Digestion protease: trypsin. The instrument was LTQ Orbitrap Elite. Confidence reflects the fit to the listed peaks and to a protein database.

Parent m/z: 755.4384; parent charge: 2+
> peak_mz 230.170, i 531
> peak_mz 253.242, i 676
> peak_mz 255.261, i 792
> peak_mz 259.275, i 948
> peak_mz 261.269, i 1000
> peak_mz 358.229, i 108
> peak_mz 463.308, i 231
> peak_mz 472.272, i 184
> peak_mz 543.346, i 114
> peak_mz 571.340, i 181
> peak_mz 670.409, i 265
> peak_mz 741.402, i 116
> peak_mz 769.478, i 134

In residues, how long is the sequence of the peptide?
9 residues in total.

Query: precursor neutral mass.
First m/z − 1.00728, then × 2: 1508.862 Da.

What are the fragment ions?
463.31 is y2 +SK(tmt); 741.40 is y4 +YD; 358.23 is b1 +(tmt)-Q; 472.27 is b2 +N; 571.34 is b3 +V; 670.41 is b4 +V; 769.48 is b5 +V; 543.35 is a3; 230.17 is intact tag

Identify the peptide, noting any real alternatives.
#1 (tmt)-QNVVVYDSK(tmt) (prob. 99%)

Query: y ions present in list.
y2 and y4.

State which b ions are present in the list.
b1, b2, b3, b4 and b5.

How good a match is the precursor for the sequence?
Expected m/z 755.4375; deviation +1.2 ppm.